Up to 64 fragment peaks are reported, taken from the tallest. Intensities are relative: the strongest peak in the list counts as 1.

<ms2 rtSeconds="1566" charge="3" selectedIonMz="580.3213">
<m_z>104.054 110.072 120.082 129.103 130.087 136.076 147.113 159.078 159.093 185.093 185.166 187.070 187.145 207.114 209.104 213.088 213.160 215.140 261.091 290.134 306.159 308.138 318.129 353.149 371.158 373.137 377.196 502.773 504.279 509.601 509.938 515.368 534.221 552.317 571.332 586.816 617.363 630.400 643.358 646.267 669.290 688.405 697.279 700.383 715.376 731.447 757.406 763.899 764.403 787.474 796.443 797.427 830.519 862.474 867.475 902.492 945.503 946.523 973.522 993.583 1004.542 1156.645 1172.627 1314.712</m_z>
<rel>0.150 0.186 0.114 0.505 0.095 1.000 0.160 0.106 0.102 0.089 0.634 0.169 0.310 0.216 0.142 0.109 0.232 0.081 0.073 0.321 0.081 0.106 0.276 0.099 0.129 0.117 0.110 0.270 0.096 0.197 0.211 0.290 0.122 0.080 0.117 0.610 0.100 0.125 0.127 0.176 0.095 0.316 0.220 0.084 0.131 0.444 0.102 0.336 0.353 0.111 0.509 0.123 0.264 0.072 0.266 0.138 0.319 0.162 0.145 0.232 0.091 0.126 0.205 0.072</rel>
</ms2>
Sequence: VLPDGTYYVTDVRLK
Conf.: almost certain, 99%
Theoretical neutral mass: 1737.9301 Da
Precursor error: +6.9 ppm
Species: Acididesulfobacillus acetoxydans
Matched peaks: 136.076 is imm(Y), 185.166 is a2, 129.103 is y1-H2O, 731.447 is y6, 764.403 is y13++ iso1, 763.899 is y13++, 515.368 is y4, 830.519 is y7, 213.160 is b2, 993.583 is y8, 509.938 is y13+++ iso1, 509.601 is y13+++, 147.113 is y1, 715.376 is y12++, 371.158 is internal PDGT, 1156.645 is y9, 630.400 is y5, 534.221 is internal PDGTY, 130.087 is y1-NH3, 1314.712 is y11
Likely co-fragmented peptide: MWVNDYNNLPAHAPFGGYKK, 4+, precursor 581.29. Ions: 318.129 is b2, 552.317 is y5, 646.267 is b5, 796.443 is y7, 867.475 is y8, 1004.542 is y9, 1172.627 is y11

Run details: The sample originates from Acididesulfobacillus acetoxydans. Cells sonicated, proteins reduced, alkylated, captured by protein aggregation capture, trypsin digested, C8 cleanup; nanoLC EASY-nLC1000 C18 50 min gradient, Orbitrap Exploris 480 DDA, MaxQuant LFQ. Sample details: strain: DSM 29876; material: cells; medium: anoxic basal medium with glycerol and yeast extract; time: mid-exponential phase; treatment: nitrate as electron acceptor (20 mM nitrate). The peptides come from proteins digested with trypsin. The instrument was Orbitrap Exploris 480, and the fragmentation method was HCD.